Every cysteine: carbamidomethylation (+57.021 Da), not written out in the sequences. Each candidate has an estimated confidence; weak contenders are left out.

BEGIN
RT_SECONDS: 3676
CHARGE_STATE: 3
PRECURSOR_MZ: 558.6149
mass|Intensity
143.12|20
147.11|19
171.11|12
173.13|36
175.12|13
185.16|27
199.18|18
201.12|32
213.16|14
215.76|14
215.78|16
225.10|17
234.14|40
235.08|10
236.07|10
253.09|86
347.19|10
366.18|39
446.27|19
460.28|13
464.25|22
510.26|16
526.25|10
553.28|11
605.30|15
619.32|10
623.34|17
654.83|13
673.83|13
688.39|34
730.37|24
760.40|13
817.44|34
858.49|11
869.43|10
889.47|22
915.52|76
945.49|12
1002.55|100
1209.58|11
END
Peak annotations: 147.11 = y1, 234.14 = y2, 510.26 = y4, 623.34 = y5, 760.40 = y6, 1209.58 = y10, 605.30 = y10++, 654.83 = y11++, 253.09 = b2, 366.18 = b3, 526.25 = b9++, 235.08 = b2-H2O, 619.32 = b6-H2O, 225.10 = a2
Suggested sequence: DHLVTAYNHLFESK
Match confidence: 99%
Mods: none | Monoisotopic mass: 1672.8209 Da | Backbone bonds with an ion: 8 of 13 | Species: Bos taurus | Measured neutral mass: 1672.823 Da | Stretches of unproven order: D1-H2, T5-N8, F11-E12
Probably co-isolated: ISGGLEVLAEK, charge 2, m/z 558.32; its peaks: 201.12 = b2, 347.19 = y3, 460.28 = y4, 858.49 = y8, 915.52 = y9, 1002.55 = y10

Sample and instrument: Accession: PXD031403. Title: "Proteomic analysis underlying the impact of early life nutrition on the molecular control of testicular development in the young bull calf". Derived from Bos taurus. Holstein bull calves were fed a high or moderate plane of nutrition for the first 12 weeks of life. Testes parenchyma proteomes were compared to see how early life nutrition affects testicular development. The sample was digested using trypsin. Note that the data were acquired on Q Exactive with HCD fragmentation.